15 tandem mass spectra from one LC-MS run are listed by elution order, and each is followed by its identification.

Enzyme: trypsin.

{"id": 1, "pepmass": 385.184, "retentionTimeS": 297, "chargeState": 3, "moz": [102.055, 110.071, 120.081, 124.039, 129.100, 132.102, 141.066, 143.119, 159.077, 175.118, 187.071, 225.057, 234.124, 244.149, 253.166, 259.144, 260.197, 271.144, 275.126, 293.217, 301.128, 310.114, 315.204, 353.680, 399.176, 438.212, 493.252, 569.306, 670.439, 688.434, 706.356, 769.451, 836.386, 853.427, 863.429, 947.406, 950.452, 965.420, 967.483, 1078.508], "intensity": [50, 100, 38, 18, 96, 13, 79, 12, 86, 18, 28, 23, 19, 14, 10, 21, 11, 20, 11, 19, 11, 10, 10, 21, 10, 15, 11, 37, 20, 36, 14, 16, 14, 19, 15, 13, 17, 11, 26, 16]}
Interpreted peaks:
102.055	immonium E
120.081	immonium F
159.077	a2+
187.071	b2+
260.197	y2+
353.680	y6++
706.356	y6+
853.427	y7+
950.452	y8-NH3+
967.483	y8+
1078.508	y9-H2O+
Leading candidate: GENFTETDIK
Match confidence: strong, 90%
Formula: C49H76N12O20
Calculated mass: 1152.5299 Da

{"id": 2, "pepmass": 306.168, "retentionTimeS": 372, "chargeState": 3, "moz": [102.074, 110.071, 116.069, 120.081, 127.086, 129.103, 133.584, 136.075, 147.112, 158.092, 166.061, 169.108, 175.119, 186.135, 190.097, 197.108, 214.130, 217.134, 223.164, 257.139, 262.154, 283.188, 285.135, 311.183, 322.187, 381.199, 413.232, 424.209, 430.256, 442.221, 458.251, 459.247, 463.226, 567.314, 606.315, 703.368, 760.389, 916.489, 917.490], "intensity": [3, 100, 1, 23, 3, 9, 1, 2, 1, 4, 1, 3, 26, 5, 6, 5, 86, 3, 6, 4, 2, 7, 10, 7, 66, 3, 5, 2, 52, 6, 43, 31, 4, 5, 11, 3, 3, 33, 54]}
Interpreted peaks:
110.071	immonium H
120.081	immonium F
158.092	y1-NH3+
175.119	y1+
186.135	a2+
214.130	b2+
257.139	int. FH-CO
283.188	a3+
285.135	int. FH
311.183	b3+
322.187	y2+
430.256	a4+
442.221	y3-NH3+
458.251	b4+
459.247	y3+
606.315	y4+
703.368	y5+
760.389	y6+
916.489	parent+
Leading candidate: RGPFHFR
Match confidence: very strong, 99%
Formula: C43H61N15O8
Calculated mass: 915.4828 Da

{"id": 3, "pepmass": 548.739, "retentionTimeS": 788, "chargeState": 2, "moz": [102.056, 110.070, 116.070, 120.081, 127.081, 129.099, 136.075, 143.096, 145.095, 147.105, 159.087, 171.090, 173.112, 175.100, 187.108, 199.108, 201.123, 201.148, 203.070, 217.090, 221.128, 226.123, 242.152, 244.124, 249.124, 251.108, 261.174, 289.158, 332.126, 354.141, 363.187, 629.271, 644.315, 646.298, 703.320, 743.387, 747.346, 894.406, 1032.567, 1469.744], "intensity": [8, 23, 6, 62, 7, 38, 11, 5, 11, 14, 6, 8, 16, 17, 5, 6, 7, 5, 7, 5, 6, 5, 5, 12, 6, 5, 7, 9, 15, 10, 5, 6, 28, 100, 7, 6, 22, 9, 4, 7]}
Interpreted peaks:
102.056	immonium E
120.081	immonium F
199.108	int. TP
221.128	int. FT-CO
249.124	int. FT
289.158	y2+
332.126	b3-H2O+
629.271	y5-NH3+
646.298	y5+
747.346	y6+
894.406	y7+
Leading candidate: DSFTPMENR
Match confidence: very strong, 99%
Formula: C45H69N13O17S
Calculated mass: 1095.4655 Da

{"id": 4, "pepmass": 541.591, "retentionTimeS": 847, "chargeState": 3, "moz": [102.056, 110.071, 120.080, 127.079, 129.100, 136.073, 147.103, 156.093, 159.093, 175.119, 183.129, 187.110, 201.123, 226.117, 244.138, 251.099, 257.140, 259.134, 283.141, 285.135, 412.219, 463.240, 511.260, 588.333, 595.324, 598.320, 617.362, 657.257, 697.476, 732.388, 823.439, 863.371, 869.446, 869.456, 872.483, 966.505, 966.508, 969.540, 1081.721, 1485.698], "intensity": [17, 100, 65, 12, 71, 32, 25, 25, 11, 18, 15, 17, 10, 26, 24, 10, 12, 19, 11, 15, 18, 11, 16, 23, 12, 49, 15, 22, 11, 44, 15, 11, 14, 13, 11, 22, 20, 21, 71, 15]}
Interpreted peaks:
102.056	immonium E
110.071	immonium H
120.080	immonium F
175.119	y1+
257.140	a2+
285.135	b2+
617.362	y5+
657.257	b5+
732.388	y6+
869.446	y7+
966.505	y8+
1485.698	y12+
Leading candidate: HFEENPHDLESLR
Match confidence: very strong, 99%
Formula: C70H103N21O24
Calculated mass: 1621.7485 Da

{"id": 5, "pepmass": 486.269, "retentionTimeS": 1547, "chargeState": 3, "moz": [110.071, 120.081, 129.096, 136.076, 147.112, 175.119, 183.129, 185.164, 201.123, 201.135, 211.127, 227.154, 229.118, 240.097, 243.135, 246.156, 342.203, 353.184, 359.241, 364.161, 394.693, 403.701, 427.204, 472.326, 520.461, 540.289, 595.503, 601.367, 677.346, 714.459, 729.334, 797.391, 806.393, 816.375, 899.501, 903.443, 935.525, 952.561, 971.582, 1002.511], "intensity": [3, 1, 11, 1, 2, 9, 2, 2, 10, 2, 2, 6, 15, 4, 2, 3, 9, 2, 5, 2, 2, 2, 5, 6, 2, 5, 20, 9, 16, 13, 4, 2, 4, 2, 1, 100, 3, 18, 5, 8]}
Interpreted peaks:
110.071	immonium H
175.119	y1+
201.123	int. LD-CO
229.118	int. LD
342.203	b3+
364.161	int. PEH
394.693	y6-H2O++
403.701	y6++
427.204	y3+
540.289	y4+
677.346	y5+
729.334	int. PEHIHD
806.393	y6+
899.501	b8-H2O+
903.443	y7+
1002.511	y8+
Leading candidate: ILDLVPEHIHDR
Match confidence: very strong, 98%
Formula: C65H105N19O19
Calculated mass: 1455.7834 Da

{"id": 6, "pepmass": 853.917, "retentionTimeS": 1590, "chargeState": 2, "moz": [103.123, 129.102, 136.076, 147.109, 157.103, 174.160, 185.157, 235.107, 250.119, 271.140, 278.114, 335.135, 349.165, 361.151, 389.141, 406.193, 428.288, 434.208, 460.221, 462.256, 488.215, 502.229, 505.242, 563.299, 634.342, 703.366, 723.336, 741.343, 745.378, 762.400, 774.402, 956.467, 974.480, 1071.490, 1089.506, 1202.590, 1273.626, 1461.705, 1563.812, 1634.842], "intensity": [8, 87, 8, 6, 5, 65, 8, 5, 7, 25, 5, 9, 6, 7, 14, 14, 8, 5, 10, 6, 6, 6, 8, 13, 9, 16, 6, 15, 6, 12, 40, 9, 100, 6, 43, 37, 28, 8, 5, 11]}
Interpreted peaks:
129.102	a2+
136.076	immonium Y
235.107	int. YA
250.119	int. NY-CO
271.140	b3+
278.114	int. NY
335.135	int. GNY
434.208	b4+
462.256	y4+
488.215	b5-NH3+
505.242	b5+
563.299	y5+
634.342	y6+
745.378	y7-NH3+
762.400	y7+
956.467	y9-H2O+
974.480	y9+
1071.490	y10-H2O+
1089.506	y10+
1202.590	y11+
1273.626	y12+
Leading candidate: VGNYALDPDQATLDSK
Match confidence: very strong, 99%
Formula: C73H115N19O28
Calculated mass: 1705.8159 Da

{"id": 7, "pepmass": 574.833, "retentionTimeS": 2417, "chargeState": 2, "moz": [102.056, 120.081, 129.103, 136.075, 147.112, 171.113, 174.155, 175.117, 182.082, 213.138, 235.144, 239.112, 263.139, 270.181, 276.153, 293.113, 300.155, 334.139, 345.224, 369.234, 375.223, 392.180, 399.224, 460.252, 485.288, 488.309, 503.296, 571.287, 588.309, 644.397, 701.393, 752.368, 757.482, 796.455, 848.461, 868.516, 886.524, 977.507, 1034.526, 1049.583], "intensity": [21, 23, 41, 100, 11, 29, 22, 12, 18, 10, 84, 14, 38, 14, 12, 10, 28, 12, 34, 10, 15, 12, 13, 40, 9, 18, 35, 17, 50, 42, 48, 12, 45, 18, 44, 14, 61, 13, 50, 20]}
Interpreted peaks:
102.056	immonium E
129.103	y1-H2O+
136.075	immonium Y
147.112	y1+
171.113	int. IG
235.144	a2+
263.139	b2+
270.181	int. IGV
276.153	y2+
293.113	int. YE
300.155	int. EIG
375.223	y3+
392.180	b3+
399.224	int. EIGV
488.309	y4+
644.397	y6+
757.482	y7+
868.516	y8-H2O+
886.524	y8+
1049.583	y9+
Leading candidate: VYEIGVLVEK
Match confidence: very strong, 99%
Formula: C54H89N11O16
Calculated mass: 1147.6489 Da

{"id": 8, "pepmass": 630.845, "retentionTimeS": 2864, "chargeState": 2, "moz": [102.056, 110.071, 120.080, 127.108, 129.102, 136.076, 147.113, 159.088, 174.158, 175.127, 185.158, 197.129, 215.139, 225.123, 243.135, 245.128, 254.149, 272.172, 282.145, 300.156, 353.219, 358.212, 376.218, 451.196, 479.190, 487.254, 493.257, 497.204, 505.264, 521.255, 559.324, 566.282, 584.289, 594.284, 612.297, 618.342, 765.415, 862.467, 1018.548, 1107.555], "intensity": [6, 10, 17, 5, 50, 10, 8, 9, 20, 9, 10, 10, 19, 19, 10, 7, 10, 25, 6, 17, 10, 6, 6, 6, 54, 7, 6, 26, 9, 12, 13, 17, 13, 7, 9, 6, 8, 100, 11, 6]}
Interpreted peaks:
102.056	a1+
120.080	immonium F
129.102	y1-H2O+
147.113	y1+
197.129	int. VP
215.139	a2+
225.123	b2-H2O+
243.135	b2+
245.128	int. PF
254.149	int. GVP
282.145	b3-H2O+
300.156	b3+
358.212	y4-H2O+
376.218	y4+
487.254	y5-H2O+
505.264	y5+
618.342	y6+
765.415	y7+
862.467	y8+
1018.548	y10+
Leading candidate: ELGVPFIEASAK
Match confidence: very strong, 99%
Formula: C58H93N13O18
Calculated mass: 1259.6762 Da

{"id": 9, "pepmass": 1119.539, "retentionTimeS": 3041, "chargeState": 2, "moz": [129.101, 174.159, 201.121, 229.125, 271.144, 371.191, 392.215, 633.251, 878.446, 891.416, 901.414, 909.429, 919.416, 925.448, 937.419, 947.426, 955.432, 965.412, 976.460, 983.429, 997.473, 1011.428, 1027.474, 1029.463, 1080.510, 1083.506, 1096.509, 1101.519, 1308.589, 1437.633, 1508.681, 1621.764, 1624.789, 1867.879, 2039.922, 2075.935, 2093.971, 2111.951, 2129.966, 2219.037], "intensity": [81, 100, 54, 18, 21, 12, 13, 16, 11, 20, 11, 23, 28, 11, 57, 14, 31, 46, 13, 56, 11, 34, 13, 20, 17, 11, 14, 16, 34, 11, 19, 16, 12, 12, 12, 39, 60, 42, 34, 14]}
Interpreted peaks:
371.191	b3+
925.448	y15-H2O++
1096.509	y8+
1308.589	y10+
1437.633	y11+
1508.681	y12+
1621.764	y13+
1867.879	y15+
Leading candidate: IEQFVLAEPDKSWEEFDR
Match confidence: strong, 90%
Formula: C102H148N24O33
Calculated mass: 2237.0641 Da

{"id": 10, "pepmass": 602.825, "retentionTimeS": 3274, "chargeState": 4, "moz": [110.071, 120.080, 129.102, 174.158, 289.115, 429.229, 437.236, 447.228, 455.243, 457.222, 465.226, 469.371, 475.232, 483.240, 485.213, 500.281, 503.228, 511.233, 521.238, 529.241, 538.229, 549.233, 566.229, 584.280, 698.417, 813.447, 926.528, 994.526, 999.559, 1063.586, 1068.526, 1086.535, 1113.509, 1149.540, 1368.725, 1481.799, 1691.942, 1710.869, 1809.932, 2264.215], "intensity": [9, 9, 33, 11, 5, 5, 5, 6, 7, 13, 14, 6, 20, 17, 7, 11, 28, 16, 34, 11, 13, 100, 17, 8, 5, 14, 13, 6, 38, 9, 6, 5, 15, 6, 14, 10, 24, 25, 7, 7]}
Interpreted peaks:
110.071	immonium H
120.080	immonium F
500.281	y4+
698.417	y6+
813.447	y7+
926.528	y8+
994.526	b19-H2O++
1063.586	y9+
1368.725	y12+
1481.799	y13+
1691.942	y15+
1710.869	b16+
1809.932	b17+
2264.215	y20+
Leading candidate: GSDESLKPLLFASHLDVVPVER
Match confidence: strong, 90%
Formula: C108H174N28O34
Calculated mass: 2407.2747 Da

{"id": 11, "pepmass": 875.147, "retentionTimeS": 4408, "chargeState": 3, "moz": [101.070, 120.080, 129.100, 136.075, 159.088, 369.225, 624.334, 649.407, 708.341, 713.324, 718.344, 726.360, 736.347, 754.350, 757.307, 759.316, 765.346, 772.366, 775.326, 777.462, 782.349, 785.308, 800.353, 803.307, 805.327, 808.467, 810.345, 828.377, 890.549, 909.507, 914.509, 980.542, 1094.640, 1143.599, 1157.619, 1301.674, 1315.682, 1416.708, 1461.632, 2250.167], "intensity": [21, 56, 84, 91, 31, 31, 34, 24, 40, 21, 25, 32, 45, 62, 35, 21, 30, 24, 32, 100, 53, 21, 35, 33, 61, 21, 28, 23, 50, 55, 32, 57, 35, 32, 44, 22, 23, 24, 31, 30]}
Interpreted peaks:
101.070	a2+
120.080	immonium F
136.075	immonium Y
624.334	y6+
649.407	b7+
777.462	b8+
808.467	y8+
890.549	b9+
909.507	y9+
980.542	y10+
1094.640	b11+
1143.599	y11+
1301.674	y13+
1416.708	y14+
2250.167	y22-H2O+
Leading candidate: AGVKPPVQLFGLDGTYATALFTAASK
Match confidence: strong, 90%
Formula: C122H191N29O35
Calculated mass: 2622.4057 Da

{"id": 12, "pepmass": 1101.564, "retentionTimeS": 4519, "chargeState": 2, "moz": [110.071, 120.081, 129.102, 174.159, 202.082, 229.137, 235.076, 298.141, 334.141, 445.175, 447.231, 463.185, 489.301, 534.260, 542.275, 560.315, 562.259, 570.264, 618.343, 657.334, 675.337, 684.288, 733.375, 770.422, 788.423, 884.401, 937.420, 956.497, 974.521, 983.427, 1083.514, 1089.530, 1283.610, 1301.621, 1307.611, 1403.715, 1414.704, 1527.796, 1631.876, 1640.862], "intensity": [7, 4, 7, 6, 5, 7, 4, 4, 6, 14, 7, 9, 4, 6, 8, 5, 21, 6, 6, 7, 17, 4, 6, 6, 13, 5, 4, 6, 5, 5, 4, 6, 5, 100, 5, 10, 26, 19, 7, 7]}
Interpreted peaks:
129.102	y1-H2O+
235.076	int. SM(ox)
298.141	b3-H2O+
334.141	int. SM(ox)V
445.175	b4-H2O+
463.185	b4+
489.301	y5+
534.260	a5+
562.259	b5+
618.343	y6+
657.334	b6-H2O+
675.337	b6+
733.375	y7+
770.422	b7-H2O+
788.423	b7+
956.497	y9-H2O+
974.521	y9+
1089.530	y10+
1283.610	y12-H2O+
1301.621	y12+
1414.704	y13+
1527.796	y14+
1640.862	y15+
Leading candidate: DLSM(ox)VILLPDDIQDEATGLK
Match confidence: very strong, 99%
Formula: C95H160N22O35S
Calculated mass: 2201.1137 Da

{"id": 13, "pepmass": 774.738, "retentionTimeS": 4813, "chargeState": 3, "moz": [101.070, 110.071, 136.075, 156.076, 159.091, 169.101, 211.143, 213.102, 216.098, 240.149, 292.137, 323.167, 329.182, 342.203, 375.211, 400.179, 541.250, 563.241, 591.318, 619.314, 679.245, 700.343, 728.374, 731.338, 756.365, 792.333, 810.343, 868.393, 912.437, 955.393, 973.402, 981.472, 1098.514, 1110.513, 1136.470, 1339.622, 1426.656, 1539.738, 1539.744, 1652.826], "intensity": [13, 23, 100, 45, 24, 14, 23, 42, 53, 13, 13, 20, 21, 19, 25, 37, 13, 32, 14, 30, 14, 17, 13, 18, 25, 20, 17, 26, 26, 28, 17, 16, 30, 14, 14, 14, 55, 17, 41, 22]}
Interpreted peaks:
101.070	immonium Q
110.071	immonium H
136.075	immonium Y
216.098	b2+
329.182	b3+
342.203	int. LLD
731.338	y5+
868.393	y6+
981.472	y7+
1110.513	y8+
1339.622	y10+
1426.656	y11+
1539.744	y12+
1652.826	y13+
Leading candidate: TNLLDLILSTQELHYETYR
Match confidence: very strong, 99%
Formula: C104H164N26O34
Calculated mass: 2321.1903 Da

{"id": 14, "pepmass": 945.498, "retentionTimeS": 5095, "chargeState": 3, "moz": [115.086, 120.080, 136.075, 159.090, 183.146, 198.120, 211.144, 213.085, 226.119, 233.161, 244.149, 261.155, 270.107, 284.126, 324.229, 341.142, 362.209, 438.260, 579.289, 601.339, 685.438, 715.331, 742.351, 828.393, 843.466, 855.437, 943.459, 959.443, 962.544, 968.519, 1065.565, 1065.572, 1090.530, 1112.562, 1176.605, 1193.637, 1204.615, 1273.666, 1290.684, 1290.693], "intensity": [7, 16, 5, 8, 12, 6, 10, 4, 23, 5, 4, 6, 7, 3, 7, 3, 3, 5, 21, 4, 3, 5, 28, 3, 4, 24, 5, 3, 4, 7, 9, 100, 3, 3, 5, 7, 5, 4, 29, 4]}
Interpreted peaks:
120.080	immonium F
136.075	immonium Y
211.144	int. PL
213.085	int. PD
226.119	int. PQ
233.161	a2+
261.155	b2+
270.107	int. GPD
284.126	int. EGP
324.229	int. PLL
362.209	b3+
579.289	y5+
601.339	int. PLLNY
685.438	b6+
742.351	y6+
855.437	y7+
962.544	b8+
968.519	y8+
1065.572	y9+
1176.605	y10-NH3+
1193.637	y10+
1273.666	y11-NH3+
1290.684	y11+
Leading candidate: LFTPLLNYLEGPDAPQPIIYPYGSR
Match confidence: strong, 90%
Formula: C135H200N30O37
Calculated mass: 2833.4691 Da

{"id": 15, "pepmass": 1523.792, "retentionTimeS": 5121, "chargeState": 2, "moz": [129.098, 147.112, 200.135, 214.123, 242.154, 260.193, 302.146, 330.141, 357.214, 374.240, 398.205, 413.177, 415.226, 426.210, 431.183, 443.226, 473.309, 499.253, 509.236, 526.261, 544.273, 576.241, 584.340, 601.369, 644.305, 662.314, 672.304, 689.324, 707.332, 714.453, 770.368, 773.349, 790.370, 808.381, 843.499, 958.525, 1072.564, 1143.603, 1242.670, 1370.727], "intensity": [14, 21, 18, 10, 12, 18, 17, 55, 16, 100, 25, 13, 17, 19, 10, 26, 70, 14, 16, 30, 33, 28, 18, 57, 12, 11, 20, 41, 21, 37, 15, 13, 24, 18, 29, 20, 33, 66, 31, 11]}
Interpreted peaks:
147.112	y1+
302.146	a4+
330.141	b4+
357.214	y3-NH3+
374.240	y3+
443.226	b5+
473.309	y4+
526.261	b6-H2O+
544.273	b6+
584.340	y5-NH3+
601.369	y5+
689.324	b7-H2O+
707.332	b7+
714.453	y6+
790.370	b8-H2O+
808.381	b8+
843.499	y7+
958.525	y8+
1072.564	y9+
1143.603	y10+
1242.670	y11+
1370.727	y12+
Leading candidate: GSNALTYTSDQLQLLAQVANDELQVNIK
Match confidence: very strong, 99%
Formula: C131H216N36O47
Calculated mass: 3045.5619 Da